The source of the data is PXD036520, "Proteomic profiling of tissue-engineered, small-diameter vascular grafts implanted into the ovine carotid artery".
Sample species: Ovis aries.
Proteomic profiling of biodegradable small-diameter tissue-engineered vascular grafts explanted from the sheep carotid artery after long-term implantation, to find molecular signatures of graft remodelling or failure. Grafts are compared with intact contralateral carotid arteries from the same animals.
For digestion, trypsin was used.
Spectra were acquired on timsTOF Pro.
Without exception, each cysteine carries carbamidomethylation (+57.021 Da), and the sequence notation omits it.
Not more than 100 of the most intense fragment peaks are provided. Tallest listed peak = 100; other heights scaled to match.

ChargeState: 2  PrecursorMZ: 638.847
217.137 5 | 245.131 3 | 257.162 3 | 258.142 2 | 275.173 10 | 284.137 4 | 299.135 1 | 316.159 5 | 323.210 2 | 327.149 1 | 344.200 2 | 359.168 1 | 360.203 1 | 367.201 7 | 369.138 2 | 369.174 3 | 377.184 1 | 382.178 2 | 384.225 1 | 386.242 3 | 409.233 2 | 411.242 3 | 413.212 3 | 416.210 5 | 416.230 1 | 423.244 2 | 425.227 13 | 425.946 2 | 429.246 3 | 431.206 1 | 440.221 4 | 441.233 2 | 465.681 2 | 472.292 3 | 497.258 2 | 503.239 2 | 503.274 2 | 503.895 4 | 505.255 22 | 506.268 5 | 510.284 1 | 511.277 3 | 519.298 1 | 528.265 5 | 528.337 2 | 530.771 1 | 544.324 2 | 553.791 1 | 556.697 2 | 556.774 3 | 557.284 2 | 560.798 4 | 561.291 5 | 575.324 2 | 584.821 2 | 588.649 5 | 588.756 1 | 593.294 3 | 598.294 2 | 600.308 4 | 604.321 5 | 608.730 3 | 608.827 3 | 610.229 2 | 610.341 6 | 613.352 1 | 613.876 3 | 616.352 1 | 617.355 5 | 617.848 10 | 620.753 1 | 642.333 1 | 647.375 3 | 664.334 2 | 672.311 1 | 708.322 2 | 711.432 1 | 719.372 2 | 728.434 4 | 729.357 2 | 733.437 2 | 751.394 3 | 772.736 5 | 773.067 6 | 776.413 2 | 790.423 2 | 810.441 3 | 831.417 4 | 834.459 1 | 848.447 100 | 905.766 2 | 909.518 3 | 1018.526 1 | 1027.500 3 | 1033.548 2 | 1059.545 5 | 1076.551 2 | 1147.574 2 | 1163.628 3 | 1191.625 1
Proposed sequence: LSGK[+43.0058]PFVGCLR, low, 60% / [+43.0058]-LSGKPFVGCLR, very low, 25%
Precursor neutral mass: 1275.679 Da
Matched peaks (best match): {"y4": 505.255, "y5 +V": 604.321, "y6 +F": 751.394, "y7 +P": 848.447, "y8++ +K[+43.0058]": 510.284, "y9 +G": 1076.551, "b3 +LSG": 258.142, "b4 +K[+43.0058]": 429.246, "y3-NH3": 431.206, "y7-NH3": 831.417, "y7-NH3++": 416.210, "y9-NH3": 1059.545, "b4-H2O": 411.242, "internal-SGK[+43.0058]": 316.159, "internal-SGK[+43.0058]P": 413.212, "internal-K[+43.0058]PF": 416.230}